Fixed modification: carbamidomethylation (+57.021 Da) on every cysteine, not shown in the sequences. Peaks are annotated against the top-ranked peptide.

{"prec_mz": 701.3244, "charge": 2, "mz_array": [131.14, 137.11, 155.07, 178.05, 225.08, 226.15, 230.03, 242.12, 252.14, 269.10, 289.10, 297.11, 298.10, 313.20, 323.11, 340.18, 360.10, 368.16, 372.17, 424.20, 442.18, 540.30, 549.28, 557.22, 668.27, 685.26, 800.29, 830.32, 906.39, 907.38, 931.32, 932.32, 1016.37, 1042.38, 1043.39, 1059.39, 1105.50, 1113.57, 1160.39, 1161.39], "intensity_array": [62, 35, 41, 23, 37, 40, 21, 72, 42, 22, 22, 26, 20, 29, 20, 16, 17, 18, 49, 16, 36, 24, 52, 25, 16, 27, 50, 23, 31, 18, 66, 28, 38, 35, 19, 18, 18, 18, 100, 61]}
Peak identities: y1-H2O = 137.11, y1 = 155.07, b2-NH3 = 225.08, b2 = 242.12, y3 = 313.20, y4-H2O = 424.20, y4 = 442.18, y5 = 557.22, y6-NH3 = 668.27, y6 = 685.26, y7 = 800.29, y8 = 931.32, y8 13C = 932.32, y9-NH3 = 1042.38, y9-NH3 13C = 1043.39, y9 = 1059.39, y10 = 1160.39, y10 13C = 1161.39
Likeliest peptide: LQTQMDQDEGTK[+8.0142] (prob. 0.99)
Calculated mass: 1400.6333 Da; Bond coverage: 9 of 11; Measured neutral mass: 1400.634 Da; Stretches of unproven order: L1-Q2, G10-T11

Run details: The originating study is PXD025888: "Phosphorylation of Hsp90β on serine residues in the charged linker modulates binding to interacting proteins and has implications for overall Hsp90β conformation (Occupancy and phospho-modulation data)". The sample was sourced from Homo sapiens. Analysis was carried out on Orbitrap Fusion. Fragment m/z values are accurate only to about 0.5.